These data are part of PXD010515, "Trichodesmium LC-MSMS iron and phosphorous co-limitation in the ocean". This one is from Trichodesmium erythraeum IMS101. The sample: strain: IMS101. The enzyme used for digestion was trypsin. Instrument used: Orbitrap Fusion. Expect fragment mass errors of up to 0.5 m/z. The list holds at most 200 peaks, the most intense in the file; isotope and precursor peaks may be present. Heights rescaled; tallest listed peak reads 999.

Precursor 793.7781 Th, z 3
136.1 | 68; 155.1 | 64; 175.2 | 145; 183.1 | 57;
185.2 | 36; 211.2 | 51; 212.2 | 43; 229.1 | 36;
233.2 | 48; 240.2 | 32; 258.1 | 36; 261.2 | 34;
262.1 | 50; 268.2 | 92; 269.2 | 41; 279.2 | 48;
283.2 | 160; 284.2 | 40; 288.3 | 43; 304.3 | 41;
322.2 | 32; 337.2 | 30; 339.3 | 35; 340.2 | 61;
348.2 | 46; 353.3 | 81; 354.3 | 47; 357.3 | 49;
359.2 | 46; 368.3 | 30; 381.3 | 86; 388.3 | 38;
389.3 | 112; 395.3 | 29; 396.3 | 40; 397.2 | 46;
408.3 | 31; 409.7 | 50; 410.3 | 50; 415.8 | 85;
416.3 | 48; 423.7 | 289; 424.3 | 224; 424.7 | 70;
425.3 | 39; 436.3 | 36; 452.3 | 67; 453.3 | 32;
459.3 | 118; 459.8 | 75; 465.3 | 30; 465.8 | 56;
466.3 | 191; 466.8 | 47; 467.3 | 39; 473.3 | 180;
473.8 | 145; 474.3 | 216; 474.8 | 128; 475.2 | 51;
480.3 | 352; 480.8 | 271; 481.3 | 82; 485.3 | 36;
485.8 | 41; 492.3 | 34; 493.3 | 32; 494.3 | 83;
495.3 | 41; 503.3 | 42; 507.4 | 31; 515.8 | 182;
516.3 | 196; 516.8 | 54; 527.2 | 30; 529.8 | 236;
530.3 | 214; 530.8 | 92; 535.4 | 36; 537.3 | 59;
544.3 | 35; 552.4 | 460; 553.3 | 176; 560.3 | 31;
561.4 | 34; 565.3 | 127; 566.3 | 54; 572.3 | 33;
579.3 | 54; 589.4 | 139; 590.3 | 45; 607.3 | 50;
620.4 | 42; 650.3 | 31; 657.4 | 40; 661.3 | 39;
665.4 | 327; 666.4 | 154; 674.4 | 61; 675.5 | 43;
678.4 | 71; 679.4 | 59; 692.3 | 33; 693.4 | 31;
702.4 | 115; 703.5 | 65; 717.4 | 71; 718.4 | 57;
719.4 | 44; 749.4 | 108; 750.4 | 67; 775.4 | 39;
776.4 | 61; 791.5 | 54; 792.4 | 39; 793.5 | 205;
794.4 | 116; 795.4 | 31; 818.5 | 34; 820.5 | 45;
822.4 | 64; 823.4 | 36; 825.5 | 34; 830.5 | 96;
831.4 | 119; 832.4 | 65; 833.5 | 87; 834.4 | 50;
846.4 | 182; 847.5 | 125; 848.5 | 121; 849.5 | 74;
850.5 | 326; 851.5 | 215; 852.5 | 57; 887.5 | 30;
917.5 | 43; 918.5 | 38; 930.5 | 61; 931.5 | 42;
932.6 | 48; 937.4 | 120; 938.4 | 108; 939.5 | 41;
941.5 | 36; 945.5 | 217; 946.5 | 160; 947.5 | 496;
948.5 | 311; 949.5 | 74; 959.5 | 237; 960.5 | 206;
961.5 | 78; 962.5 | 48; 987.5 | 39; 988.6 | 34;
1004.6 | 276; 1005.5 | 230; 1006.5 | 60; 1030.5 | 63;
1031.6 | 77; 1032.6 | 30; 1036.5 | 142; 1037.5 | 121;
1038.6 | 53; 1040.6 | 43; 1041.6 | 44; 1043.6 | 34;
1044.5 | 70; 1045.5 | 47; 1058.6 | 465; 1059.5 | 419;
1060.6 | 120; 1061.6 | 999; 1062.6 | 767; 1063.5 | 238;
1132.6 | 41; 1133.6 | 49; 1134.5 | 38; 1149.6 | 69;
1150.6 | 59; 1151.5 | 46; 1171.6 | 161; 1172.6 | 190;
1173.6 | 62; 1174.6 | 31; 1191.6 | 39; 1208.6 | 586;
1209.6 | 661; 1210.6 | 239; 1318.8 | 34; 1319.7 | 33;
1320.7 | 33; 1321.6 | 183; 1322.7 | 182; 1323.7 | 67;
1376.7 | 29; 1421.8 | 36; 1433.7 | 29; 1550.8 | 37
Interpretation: LPGLIAHQEVIFGGPGQIYTLR
Probability correct: 0.99
Modified residues: none
Share of listed intensity explained: 42%
Bonds covered: 19 of 21
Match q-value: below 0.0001
Protein match: 4-hydroxy-tetrahydrodipicolinate reductase (dapB, Q10YI1)
Residues: 220-241
Taxon: Trichodesmium erythraeum
Precursor neutral mass: 2378.312 Da
Order not fixed by the main ion series: L1-P2, G16-Q17
Annotated peaks: 175.2 y1 +R, 288.3 y2 +L, 389.3 y3 +T, 552.4 y4 +Y, 665.4 y5 +I, 850.5 y7 +GQ, 947.5 y8 +P, 474.3 y8(2+), 1004.6 y9 +G, 1061.6 y10 +G, 1208.6 y11 +F, 1321.6 y12 +I, 211.2 b2 +LP, 268.2 b3 +G, 381.3 b4 +L, 494.3 b5 +I, 565.3 b6 +A, 702.4 b7 +H, 830.5 b8 +Q, 415.8 b8(2+), 959.5 b9 +E, 480.3 b9(2+), 1058.6 b10 +V, 529.8 b10(2+), 1171.6 b11 +I, 1318.8 b12 +F, 833.5 y7-17, 1043.6 y10-18, 941.5 b9-18, 1040.6 b10-18, 183.1 a2, 353.3 a4, 136.1 Y immonium, 553.3 y4 isotope, 566.3 b6 isotope, 666.4 y5 isotope, 703.5 b7 isotope, 834.4 y7-17 isotope, 851.5 y7 isotope, 948.5 y8 isotope, 1062.6 y10 isotope, 1319.7 b12 isotope, 1322.7 y12 isotope